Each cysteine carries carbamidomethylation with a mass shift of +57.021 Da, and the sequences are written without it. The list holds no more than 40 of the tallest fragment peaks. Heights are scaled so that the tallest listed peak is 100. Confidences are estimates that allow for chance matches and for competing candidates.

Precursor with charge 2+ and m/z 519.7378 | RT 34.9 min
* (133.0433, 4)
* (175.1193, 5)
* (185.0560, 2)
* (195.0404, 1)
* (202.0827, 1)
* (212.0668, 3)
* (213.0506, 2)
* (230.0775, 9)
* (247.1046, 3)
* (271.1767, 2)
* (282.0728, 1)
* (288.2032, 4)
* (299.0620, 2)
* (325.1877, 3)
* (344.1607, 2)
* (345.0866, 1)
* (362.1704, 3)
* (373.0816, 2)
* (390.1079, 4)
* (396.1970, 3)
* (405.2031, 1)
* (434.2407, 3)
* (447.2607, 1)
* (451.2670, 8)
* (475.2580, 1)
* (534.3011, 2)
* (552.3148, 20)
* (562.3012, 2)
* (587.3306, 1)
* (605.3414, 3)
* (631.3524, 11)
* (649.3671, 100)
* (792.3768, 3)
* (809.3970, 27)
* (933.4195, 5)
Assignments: y1 175.12 | y2 288.20 | y3 451.27 | y4 552.31 | y5 649.37 | y5^2+ 325.19 | y6 809.40 | y6^2+ 405.20 | b2 230.08 | b3 390.11 | y2-NH3 271.18 | y3-NH3 434.24 | y4-H2O 534.30 | y5-H2O 631.35 | y6-NH3 792.38 | y6-H2O^2+ 396.20 | b2-H2O 212.07 | b2-NH3 213.05 | b3-NH3 373.08 | a2 202.08 | internal PTY-H2O 344.16 | internal PTY 362.17 | internal PTYL 475.26 | immonium C(cam) 133.04
Best match: DNCPTYLR
Estimated probability: 99%
Mods: only the fixed ones
Elemental formula: C43H67N13O15S
Error: +1.0 ppm
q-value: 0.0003
Protein: Betaine lipid synthase (BTA1, Q6DN05)
Organism: Chlamydomonas reinhardtii
Neutral mass: 1037.461 Da

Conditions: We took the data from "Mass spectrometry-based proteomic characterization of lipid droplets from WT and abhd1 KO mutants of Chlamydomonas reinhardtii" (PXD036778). Species: Chlamydomonas reinhardtii. Conditions of this sample: material: isolated lipid droplets; treatment: nitrogen starvation; genotype: abhd1-1 knockout. Enzyme: trypsin. Source instrument: Q Exactive HF.